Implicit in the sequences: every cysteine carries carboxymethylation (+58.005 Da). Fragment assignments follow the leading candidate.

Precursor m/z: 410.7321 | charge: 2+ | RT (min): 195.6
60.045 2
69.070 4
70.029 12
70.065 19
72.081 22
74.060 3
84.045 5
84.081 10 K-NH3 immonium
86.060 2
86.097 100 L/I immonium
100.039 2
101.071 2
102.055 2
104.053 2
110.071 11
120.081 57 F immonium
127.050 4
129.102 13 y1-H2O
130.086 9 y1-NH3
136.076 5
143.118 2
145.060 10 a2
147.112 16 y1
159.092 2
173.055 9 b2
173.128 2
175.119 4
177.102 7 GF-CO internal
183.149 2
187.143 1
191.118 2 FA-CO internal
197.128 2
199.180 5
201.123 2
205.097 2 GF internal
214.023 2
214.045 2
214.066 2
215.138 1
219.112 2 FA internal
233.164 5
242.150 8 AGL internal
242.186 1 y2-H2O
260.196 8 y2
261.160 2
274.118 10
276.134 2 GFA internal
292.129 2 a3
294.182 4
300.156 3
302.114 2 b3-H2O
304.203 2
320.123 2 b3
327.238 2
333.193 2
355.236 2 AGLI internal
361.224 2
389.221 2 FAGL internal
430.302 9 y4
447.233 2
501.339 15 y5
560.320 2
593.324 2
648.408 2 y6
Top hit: N[Deamidated]GFAGLIK - 98%
Modifications: deamidation on N1 | Calculated monoisotopic mass: 819.4491 Da | Mass error: +0.7 ppm | Explained intensity: 64% | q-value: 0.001

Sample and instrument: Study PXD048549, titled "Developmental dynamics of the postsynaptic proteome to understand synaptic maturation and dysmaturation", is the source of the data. The study's record names Callithrix jacchus and Mus musculus. The sample: health: normal; time: adult; extract: postsynaptic density fraction. Peptides were generated by digestion with trypsin. Instrument: Q Exactive HF-X (fragmentation by HCD).